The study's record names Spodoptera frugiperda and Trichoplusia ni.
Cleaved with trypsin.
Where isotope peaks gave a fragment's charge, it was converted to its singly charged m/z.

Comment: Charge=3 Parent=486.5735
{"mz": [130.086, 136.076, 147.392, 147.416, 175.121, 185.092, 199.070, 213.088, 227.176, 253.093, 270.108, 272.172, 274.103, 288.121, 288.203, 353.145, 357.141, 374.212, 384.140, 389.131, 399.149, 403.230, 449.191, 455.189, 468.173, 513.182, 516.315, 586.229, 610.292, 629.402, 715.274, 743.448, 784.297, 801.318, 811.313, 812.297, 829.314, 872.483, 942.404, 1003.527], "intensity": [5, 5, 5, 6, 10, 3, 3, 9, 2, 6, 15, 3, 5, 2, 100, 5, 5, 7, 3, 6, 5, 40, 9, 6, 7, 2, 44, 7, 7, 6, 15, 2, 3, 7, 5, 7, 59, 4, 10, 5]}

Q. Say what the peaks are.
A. [(175.12, "y1 +R"), (288.20, "y2 +I"), (403.23, "y3 +D"), (516.32, "y4 +L"), (629.40, "y5 +I"), (743.45, "y6 +N"), (872.48, "y7 +E"), (1003.53, "y8 +M"), (455.19, "b4"), (586.23, "b5 +M"), (715.27, "b6 +E"), (829.31, "b7 +N"), (942.40, "b8 +I"), (185.09, "b2-H2O"), (811.31, "b7-H2O"), (812.30, "b7-NH3"), (801.32, "a7"), (227.18, "internal IL"), (253.09, "internal DH")]

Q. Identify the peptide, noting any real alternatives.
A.
#1 TTDHMENILDIR (99%)

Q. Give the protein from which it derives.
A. DNA polymerase epsilon catalytic subunit (LOC118275632, A0A9R0DDN0, Spodoptera frugiperda), residues 208 to 219 (not unique: other genes encoding it, 2).